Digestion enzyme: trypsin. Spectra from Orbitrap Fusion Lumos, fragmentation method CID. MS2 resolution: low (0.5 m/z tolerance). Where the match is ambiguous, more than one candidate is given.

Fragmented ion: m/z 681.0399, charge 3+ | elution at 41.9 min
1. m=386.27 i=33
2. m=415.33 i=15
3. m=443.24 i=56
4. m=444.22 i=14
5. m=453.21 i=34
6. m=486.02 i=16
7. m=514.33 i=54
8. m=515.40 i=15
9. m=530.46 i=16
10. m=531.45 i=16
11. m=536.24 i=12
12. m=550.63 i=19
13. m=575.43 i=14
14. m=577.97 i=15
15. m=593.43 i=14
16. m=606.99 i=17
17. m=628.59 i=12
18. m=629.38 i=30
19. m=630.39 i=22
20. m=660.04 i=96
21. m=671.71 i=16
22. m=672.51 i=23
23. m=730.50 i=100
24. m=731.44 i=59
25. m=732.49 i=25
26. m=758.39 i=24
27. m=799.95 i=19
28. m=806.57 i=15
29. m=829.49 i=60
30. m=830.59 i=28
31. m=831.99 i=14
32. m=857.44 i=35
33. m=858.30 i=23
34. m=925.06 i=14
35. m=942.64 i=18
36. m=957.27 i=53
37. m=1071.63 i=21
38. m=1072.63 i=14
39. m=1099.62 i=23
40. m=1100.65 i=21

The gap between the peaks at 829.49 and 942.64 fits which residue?
The gap comes to 113.15. The residue that fits is leucine or isoleucine (L/I), residue mass 113.08.

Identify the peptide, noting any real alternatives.
#1 KGDAAPM[Oxidation]AVIELVTDKPAAK [0.99]

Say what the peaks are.
y4 386.27
y8 2+ or a5 415.33
b5 443.24
b5 M+1 444.22
b10 2+ 486.02
y5 514.33
y5 M+1 515.40
y10 2+ 536.24
b11 2+ 550.63
b12 2+ 606.99
y6 629.38
y7 730.50
y7 M+1 731.44
b8 758.39
y15 2+ 799.95
y8 829.49
y8 M+1 830.59
b9 857.44
b9 M+1 858.30
y9 942.64
y19 2+ 957.27
y10 1071.63
y10 M+1 1072.63
b11 1099.62

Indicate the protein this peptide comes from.
Large ribosomal subunit protein bL17 (rplQ, A0A9X5LW11), residues 104 to 123.

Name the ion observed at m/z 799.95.
m/z 799.95: y15 2+, the last 15 residues (PMAVIELVTDKPAAK), charge 2+.